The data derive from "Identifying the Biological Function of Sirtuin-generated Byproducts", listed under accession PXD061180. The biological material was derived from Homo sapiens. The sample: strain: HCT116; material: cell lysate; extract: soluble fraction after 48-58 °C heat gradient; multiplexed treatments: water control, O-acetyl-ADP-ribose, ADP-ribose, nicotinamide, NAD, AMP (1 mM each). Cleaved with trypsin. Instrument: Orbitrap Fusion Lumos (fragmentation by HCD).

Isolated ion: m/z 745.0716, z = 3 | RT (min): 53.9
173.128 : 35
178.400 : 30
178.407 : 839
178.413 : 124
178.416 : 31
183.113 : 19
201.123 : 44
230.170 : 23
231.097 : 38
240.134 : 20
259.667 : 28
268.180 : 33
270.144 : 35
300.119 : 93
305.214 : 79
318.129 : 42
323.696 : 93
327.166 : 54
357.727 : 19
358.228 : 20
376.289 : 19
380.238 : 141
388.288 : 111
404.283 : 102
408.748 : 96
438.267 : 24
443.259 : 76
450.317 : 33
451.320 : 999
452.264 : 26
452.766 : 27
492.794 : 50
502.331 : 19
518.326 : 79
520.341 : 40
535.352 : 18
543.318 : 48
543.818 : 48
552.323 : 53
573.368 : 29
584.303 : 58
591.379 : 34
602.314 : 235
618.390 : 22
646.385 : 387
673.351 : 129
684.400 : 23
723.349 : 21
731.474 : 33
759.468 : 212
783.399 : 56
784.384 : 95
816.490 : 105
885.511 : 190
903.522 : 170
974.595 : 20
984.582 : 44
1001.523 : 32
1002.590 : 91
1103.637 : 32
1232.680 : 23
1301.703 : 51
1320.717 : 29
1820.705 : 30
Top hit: [TMTpro]-VNQIGSVTESIQAC[Trioxidation]K[TMTpro] (45%); else [TMTpro]-VNQIGSVTESLQAC[Trioxidation]K[TMTpro] (45%)
The sequence fits with Ile and with Leu.
Precursor neutral mass: 2232.193 Da
Peaks accounted for, assuming the first: y1 = 451.320, b3 = 646.385, y2 = 602.314, b4 = 759.468, b6-H2O = 885.511, b6 = 903.522, y3 = 673.351, b5 = 816.490, b1 = 404.283, y4-NH3 = 784.384, int TES-H2O = 300.119, b7 = 1002.590, whole tag = 305.214, b2 = 518.326, y2-H2O = 584.303, y4-H2O = 783.399, b10-H2O = 1301.703, int VT = 201.123, b7-H2O = 984.582, int TES = 318.129, int TE = 231.097, int VT-CO = 173.128, a4 = 731.474, y6 = 1001.523, b8 = 1103.637, b9 = 1232.680, a3 = 618.390, a7 = 974.595, a1 = 376.289, int VT-H2O = 183.113